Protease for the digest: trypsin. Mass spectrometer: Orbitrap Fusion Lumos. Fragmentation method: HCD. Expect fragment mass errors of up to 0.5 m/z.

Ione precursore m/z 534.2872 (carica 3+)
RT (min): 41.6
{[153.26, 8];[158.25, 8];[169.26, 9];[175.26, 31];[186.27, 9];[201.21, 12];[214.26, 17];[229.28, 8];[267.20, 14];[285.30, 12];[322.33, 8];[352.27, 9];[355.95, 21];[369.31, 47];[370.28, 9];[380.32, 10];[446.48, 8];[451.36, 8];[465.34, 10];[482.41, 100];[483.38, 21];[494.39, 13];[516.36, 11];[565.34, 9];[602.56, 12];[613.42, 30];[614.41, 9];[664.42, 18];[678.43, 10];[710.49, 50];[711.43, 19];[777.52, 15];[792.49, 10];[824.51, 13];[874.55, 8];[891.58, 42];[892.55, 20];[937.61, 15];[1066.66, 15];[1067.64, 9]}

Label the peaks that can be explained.
y1 = 175.26, y3 = 369.31, y4 = 482.41, y5 = 613.42, y6 = 710.49, y6^2 = 355.95, y7 = 824.51, y8 = 937.61, y9 = 1066.66, y10^2 = 602.56, b2 = 214.26, b3 = 285.30, b6 = 664.42, b7 = 777.52, b8 = 891.58, b8^2 = 446.48, y1-17 = 158.25, y3-17 = 352.27, y4-17 = 465.34, b3-18 = 267.20, b8-17 = 874.55, a2 = 186.27, b4-18 or b7-18^2 = 380.32, y3 iso1 = 370.28, y4 iso1 = 483.38, y5 iso1 = 614.41, y6 iso1 = 711.43, b8 iso1 = 892.55, y9 iso1 = 1067.64

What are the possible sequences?
VNALHELNPMLGHR (99%)